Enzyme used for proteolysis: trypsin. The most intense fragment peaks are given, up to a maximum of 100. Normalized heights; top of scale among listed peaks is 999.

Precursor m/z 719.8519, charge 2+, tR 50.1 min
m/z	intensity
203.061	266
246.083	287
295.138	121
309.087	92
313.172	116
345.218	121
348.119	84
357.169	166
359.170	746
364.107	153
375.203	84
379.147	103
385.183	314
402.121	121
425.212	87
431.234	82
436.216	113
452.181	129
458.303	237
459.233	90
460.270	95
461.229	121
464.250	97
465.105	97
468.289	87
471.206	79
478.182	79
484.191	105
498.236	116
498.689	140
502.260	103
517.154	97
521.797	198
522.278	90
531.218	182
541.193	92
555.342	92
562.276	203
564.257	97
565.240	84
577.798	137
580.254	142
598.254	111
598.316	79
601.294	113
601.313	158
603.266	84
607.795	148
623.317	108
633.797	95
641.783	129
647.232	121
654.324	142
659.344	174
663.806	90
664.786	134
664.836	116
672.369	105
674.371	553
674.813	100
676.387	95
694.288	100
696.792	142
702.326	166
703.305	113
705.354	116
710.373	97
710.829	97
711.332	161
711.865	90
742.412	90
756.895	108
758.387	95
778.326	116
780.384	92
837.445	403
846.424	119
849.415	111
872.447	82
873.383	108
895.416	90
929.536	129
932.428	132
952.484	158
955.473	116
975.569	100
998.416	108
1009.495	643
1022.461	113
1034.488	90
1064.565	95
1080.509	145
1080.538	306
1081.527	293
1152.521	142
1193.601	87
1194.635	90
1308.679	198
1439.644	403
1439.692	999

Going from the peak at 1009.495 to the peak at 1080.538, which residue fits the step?
That is a gap of 71.043, so it matches alanine (A) (residue mass 71.037).

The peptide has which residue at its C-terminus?
Arginine, i.e. R.

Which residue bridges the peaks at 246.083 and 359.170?
The peaks are 113.087 apart, matching leucine or isoleucine (L/I) with residue mass 113.084.

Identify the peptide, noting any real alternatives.
MNLAGDYSELAVR (very strong, 99%)

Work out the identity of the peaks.
246.08  b2
345.22  y3
357.17  int LAGD
359.17  b3
458.30  y4
654.32  y12++
674.37  y6
710.83  precursor-H2O++
711.33  precursor-NH3++
837.45  y7
952.48  y8
1009.50  y9
1080.54  y10
1193.60  y11